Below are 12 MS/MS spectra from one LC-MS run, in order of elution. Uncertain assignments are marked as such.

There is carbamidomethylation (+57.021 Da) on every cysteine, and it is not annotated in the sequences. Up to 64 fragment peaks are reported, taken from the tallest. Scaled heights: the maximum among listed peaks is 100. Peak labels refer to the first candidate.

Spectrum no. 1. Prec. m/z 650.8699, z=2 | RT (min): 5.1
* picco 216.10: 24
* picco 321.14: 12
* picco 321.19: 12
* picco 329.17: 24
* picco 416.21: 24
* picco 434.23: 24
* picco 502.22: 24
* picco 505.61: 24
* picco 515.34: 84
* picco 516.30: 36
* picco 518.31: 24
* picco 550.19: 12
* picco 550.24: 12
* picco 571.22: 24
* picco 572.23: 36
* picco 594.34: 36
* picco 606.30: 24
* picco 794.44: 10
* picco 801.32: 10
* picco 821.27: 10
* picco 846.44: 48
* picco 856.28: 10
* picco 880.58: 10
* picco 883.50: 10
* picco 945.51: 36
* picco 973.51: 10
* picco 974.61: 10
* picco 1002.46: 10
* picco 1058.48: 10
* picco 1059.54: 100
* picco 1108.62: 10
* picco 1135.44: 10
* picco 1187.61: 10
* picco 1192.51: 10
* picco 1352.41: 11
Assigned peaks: 1059.54 is y10 | 846.44 is y8 | 945.51 is y9 | 794.44 is b7-H2O | 883.50 is b8 | 1108.62 is b11-H2O
Suggested sequence: IKNVQTQAATAR
How sure: fairly confident
Other contenders: nothing close
Share of listed intensity explained: 27%
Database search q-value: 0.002
Measured neutral mass: 1299.725 Da

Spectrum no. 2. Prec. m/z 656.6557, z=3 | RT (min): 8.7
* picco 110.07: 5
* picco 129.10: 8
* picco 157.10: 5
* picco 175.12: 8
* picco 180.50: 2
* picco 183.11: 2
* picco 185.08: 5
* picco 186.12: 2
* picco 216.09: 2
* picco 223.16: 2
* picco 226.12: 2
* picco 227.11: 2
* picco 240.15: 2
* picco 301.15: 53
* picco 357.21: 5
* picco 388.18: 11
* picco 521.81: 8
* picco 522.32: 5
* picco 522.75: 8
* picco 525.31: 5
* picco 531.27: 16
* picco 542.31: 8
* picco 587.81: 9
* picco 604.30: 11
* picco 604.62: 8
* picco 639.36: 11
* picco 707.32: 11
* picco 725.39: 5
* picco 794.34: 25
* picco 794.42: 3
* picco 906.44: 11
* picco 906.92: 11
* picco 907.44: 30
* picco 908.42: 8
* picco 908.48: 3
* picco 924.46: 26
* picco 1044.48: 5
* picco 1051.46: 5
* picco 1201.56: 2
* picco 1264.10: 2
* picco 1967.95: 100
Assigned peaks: 1967.95 is prec | 907.44 is y8 | 924.46 is b8 | 794.34 is y7 | 531.27 is b9^2+ | 707.32 is y6 | 906.44 is y15^2+ | 587.81 is b10^2+ | 522.75 is y9^2+ | 129.10 is a2 | 175.12 is y1 | 110.07 is imm H | 157.10 is b2 | 1044.48 is y9
Suggested sequence: GVPFRETHHISGECVSR
How sure: fairly confident
Other contenders: nothing close
Share of listed intensity explained: 58%
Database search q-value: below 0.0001
Measured neutral mass: 1966.945 Da

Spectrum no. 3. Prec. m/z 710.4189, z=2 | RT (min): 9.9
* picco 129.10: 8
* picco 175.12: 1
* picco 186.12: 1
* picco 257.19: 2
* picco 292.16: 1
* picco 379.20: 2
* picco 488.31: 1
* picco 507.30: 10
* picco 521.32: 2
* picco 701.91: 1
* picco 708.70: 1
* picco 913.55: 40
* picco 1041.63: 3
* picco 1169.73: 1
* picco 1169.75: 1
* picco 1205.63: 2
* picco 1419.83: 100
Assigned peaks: 1419.83 is prec | 913.55 is y9 | 507.30 is b4 | 1041.63 is y10 | 379.20 is b3 | 521.32 is y10^2+ | 1169.73 is y11 | 175.12 is y1 | 488.31 is y4 | 701.91 is prec-NH3^2+
Suggested sequence: SYKKPTGGIITVR
How sure: fairly confident
Other contenders: nothing close
Share of listed intensity explained: 91%
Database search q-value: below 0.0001
Measured neutral mass: 1418.823 Da

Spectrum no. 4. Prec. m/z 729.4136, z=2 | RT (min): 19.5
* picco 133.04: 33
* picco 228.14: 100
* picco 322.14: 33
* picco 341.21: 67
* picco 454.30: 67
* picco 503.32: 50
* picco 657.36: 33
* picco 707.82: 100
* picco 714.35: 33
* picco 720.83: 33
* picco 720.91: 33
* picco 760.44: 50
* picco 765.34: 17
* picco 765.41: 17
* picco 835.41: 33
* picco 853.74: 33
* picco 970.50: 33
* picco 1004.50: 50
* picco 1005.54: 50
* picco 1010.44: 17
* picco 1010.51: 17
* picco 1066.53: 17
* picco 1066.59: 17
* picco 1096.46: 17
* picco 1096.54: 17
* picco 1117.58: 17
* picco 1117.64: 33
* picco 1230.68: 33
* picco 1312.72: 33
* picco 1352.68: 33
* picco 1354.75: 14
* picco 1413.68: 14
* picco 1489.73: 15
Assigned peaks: 228.14 is b2 | 341.21 is b3 | 454.30 is b4 | 760.44 is y7 | 503.32 is y4 | 1004.50 is y9 | 720.91 is prec-NH3^2+ | 1230.68 is y11 | 1066.53 is b10-H2O | 1117.58 is y10
Suggested sequence: LNLIDEASVEKVK
How sure: fairly confident
Other contenders: nothing close
Share of listed intensity explained: 42%
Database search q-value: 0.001
Measured neutral mass: 1456.813 Da

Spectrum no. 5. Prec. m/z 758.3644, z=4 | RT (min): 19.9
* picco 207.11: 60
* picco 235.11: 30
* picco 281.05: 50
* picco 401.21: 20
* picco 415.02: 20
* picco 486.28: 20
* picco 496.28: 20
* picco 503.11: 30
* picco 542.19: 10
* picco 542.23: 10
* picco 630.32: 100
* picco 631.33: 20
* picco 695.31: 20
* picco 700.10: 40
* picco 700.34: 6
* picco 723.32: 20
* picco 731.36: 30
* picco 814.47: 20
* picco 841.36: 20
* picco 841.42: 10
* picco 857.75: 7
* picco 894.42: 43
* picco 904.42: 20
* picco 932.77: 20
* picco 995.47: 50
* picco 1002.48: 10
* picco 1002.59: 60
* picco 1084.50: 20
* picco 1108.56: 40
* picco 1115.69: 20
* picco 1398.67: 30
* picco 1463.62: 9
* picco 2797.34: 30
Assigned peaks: 630.32 is y6 | 207.11 is a2 | 995.47 is y9 | 894.42 is y8 | 1108.56 is y10 | 235.11 is b2 | 731.36 is y7 | 1398.67 is y25^2+ | 904.42 is b8-NH3 | 932.77 is y25^3+ | 1002.48 is b9-H2O
Suggested sequence: YAPENAFKVEENGEDTKITYTPGDVSR
How sure: tentative
Other contenders: nothing close
Measured neutral mass: 3029.428 Da

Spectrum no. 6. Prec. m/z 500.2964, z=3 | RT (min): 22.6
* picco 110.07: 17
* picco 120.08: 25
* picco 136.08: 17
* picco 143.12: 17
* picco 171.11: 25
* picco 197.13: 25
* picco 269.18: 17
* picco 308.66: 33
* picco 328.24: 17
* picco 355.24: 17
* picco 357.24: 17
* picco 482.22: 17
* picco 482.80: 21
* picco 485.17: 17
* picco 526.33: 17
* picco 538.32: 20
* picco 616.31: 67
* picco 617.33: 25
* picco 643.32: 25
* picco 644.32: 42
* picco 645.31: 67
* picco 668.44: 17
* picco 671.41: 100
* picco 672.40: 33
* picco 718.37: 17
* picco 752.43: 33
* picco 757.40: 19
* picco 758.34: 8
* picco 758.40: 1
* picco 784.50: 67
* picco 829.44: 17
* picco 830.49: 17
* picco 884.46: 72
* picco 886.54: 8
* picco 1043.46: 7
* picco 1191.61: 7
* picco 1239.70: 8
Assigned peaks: 671.41 is y7 | 784.50 is y8 | 616.31 is b5 | 308.66 is b5^2+ | 672.40 is y13-H2O^2+ | 110.07 is imm H | 1239.70 is b12
Suggested sequence: HLIDHVLGPSGLLK
How sure: fairly confident
Other contenders: nothing close
Share of listed intensity explained: 33%
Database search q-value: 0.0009
Measured neutral mass: 1497.867 Da

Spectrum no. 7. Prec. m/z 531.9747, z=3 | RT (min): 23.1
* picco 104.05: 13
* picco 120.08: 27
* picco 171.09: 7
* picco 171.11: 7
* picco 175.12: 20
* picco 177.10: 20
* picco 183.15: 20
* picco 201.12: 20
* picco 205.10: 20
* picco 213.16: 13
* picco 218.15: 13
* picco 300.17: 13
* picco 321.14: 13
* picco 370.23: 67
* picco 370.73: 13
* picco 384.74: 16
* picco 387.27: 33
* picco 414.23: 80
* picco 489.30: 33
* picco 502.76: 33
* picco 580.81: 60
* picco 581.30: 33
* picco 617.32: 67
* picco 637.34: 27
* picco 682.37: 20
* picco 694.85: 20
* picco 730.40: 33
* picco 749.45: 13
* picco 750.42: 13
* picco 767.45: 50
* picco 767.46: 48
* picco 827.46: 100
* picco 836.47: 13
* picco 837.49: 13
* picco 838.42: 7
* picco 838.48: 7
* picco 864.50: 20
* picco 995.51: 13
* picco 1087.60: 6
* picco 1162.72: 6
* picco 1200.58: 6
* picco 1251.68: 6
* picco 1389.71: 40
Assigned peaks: 827.46 is y7 | 414.23 is y7^2+ | 617.32 is y5 | 767.46 is b6 | 387.27 is y3 | 489.30 is b8^2+ | 730.40 is y6 | 637.34 is b5-NH3 | 120.08 is imm F | 175.12 is y1 | 864.50 is b7 | 749.45 is b6-H2O | 750.42 is b6-NH3 | 1087.60 is y9
Suggested sequence: LKHQFLPIDDVLR
How sure: confident
Other contenders: nothing close
Share of listed intensity explained: 47%
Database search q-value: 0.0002
Measured neutral mass: 1592.902 Da

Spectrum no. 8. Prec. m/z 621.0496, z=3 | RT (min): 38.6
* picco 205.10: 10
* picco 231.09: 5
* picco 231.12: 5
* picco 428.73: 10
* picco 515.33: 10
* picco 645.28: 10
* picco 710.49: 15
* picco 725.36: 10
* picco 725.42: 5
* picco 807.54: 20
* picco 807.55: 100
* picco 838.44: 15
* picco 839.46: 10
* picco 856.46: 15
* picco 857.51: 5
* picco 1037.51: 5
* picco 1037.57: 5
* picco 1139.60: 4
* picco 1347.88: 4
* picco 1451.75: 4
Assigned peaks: 807.55 is y7 | 710.49 is y6 | 838.44 is b8-H2O | 856.46 is b8 | 725.42 is b7 | 1037.57 is b10-NH3
Suggested sequence: VINSTPIMVVPPLILVR
How sure: fairly confident
Other contenders: nothing close
Share of listed intensity explained: 58%
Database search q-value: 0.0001
Measured neutral mass: 1860.127 Da

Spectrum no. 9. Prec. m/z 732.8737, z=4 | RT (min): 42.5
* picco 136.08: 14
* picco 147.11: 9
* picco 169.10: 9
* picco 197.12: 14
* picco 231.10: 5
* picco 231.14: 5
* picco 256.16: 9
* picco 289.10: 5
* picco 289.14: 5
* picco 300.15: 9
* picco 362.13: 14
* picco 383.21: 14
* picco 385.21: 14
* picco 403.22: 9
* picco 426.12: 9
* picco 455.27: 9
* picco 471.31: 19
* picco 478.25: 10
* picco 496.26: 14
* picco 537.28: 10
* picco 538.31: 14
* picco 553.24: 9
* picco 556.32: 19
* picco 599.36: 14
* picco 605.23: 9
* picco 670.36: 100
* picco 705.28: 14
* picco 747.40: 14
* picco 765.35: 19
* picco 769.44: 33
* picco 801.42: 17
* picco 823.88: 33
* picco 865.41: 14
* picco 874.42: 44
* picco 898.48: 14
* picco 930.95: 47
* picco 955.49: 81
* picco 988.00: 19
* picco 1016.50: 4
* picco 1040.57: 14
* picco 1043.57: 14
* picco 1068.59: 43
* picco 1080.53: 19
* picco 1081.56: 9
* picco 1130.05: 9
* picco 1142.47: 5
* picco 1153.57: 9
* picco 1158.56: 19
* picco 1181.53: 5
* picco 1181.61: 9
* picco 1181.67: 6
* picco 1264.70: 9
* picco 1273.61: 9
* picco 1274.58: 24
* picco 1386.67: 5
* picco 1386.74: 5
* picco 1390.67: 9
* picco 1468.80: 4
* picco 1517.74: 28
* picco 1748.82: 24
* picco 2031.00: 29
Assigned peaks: 670.36 is b6 | 955.49 is b9 | 930.95 is y16^2+ | 874.42 is y15^2+ | 1068.59 is b10 | 769.44 is b7 | 823.88 is y14^2+ | 2031.00 is y18 | 1517.74 is y13 | 556.32 is b5 | 471.31 is y4 | 1080.53 is y19^2+ | 1158.56 is y10 | 801.42 is y7 | 385.21 is b7^2+ | 538.31 is b5-H2O | 599.36 is y5 | 865.41 is y15-H2O^2+ | 898.48 is b8 | 478.25 is b9^2+ | 147.11 is y1 | 169.10 is int. PA | 300.15 is int. EGL | 455.27 is b4 | 1130.05 is y20^2+ | 1264.70 is b12-H2O | 1273.61 is y11 | 1181.67 is b11 | 1386.67 is y12
Suggested sequence: RGQLTNVEGLLTEMIDDLESDQPARK
How sure: confident
Other contenders: nothing close
Share of listed intensity explained: 66%
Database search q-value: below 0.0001
Measured neutral mass: 2927.466 Da

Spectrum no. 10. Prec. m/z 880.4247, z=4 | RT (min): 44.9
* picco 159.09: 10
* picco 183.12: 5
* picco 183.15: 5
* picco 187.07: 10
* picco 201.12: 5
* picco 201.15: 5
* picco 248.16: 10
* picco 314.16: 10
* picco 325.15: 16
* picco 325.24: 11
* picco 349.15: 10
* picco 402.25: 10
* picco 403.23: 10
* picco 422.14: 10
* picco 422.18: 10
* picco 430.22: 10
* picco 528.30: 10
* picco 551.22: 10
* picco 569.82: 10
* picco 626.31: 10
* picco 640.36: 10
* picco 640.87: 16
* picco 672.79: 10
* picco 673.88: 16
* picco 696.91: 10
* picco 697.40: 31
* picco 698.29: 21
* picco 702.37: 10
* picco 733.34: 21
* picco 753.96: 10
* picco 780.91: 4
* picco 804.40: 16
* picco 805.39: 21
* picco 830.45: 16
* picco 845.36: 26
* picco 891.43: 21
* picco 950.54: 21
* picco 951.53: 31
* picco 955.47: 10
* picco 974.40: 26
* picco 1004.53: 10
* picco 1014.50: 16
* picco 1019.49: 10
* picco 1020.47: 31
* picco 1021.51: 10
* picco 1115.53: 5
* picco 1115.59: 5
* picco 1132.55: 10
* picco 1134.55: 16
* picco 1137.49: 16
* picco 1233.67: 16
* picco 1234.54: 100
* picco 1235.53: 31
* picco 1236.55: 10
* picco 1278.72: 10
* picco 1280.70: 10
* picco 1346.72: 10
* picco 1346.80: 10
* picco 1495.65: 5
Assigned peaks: 974.40 is y7 | 845.36 is y6 | 698.29 is y5 | 673.88 is b11^2+ | 1134.55 is b20-NH3^2+ | 1137.49 is y8 | 1233.67 is b10 | 422.18 is y3 | 551.22 is y4 | 672.79 is y10-H2O^2+ | 702.37 is b12^2+ | 1004.53 is b18-H2O^2+ | 1236.55 is y20^2+ | 1346.72 is b11
Suggested sequence: APLVFHWVPWLGSSVVYSMQPYEFFESCR
How sure: fairly confident
Other contenders: nothing close
Share of listed intensity explained: 24%
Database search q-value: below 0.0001
Measured neutral mass: 3517.670 Da

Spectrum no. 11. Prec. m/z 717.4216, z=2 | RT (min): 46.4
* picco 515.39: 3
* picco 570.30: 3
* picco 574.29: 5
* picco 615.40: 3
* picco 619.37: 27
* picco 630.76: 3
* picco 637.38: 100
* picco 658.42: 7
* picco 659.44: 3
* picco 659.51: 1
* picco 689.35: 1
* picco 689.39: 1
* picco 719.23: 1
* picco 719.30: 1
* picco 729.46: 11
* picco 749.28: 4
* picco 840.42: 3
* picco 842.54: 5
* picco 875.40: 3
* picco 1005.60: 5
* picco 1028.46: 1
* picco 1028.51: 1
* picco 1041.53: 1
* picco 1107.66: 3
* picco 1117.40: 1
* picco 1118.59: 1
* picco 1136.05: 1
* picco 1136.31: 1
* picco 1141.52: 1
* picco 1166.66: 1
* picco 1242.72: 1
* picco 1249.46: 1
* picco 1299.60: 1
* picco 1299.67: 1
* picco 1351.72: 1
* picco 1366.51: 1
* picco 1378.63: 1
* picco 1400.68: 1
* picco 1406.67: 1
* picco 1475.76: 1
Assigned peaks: 729.46 is y7 | 658.42 is y6 | 574.29 is b5-H2O | 842.54 is y8 | 1005.60 is y9
Suggested sequence: DVITYLAGILTVR
How sure: fairly confident
Other contenders: nothing close
Share of listed intensity explained: 16%
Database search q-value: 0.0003
Measured neutral mass: 1432.829 Da

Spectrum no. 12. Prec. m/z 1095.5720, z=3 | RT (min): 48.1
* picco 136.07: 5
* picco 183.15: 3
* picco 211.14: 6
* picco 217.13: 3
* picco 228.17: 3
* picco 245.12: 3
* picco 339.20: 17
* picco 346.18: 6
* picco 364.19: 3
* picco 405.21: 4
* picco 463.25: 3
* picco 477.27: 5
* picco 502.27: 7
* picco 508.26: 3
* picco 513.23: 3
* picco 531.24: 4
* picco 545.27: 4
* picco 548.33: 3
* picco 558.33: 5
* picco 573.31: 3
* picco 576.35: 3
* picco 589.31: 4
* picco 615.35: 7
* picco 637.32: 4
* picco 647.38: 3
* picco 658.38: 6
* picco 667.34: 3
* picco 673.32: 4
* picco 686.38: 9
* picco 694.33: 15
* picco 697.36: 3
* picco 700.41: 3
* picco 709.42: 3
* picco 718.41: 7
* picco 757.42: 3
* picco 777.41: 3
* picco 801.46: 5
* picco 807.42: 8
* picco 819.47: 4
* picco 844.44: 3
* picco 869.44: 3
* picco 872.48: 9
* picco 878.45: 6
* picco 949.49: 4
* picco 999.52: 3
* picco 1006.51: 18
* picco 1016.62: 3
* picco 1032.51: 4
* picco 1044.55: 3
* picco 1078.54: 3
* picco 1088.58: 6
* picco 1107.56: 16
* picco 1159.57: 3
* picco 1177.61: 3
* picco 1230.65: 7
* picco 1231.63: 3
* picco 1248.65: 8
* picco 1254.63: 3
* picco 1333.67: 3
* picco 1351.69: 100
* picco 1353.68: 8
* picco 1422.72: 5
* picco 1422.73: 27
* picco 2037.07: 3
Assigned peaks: 1351.69 is y12 | 1006.51 is y9 | 339.20 is int. PLQ | 1107.56 is y10 | 694.33 is y5 | 686.38 is int. PLQYLA | 872.48 is b9-H2O | 1248.65 is b13 | 807.42 is y6 | 718.41 is b7 | 502.27 is int. PLQY | 615.35 is int. PLQYL | 1230.65 is b13-H2O | 1088.58 is b11-H2O | 878.45 is y7 | 211.14 is int. PL | 346.18 is b3-H2O | 801.46 is b8-H2O | 558.33 is b5-H2O | 1422.72 is y13 | 136.07 is imm Y | 477.27 is b4 | 949.49 is y8 | 405.21 is int. LQY | 637.32 is y4 | 819.47 is b8 | 700.41 is b7-H2O | 1177.61 is b12 | 183.15 is int. PL-CO | 576.35 is b5 | 647.38 is b6 | 667.34 is y12-H2O^2+ | 2037.07 is y18 | 508.26 is y3 | 1254.63 is y11 | 1333.67 is y12-H2O | 364.19 is b3
Suggested sequence: YSIIVAATASEAAPLQYLAPFTGAAIGEWFR
How sure: confident
Other contenders: nothing close
Share of listed intensity explained: 73%
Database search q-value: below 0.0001
Measured neutral mass: 3283.694 Da

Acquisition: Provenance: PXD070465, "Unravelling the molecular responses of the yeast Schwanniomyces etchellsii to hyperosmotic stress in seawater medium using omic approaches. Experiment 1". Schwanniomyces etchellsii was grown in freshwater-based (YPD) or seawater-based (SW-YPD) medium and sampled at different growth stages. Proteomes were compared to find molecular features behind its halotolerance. Experimental condition: organism: Schwanniomyces etchellsii; strain: CECT 11406; material: yeast cells. The protein sample was treated with trypsin for digestion. Spectra were acquired on TripleTOF 6600+.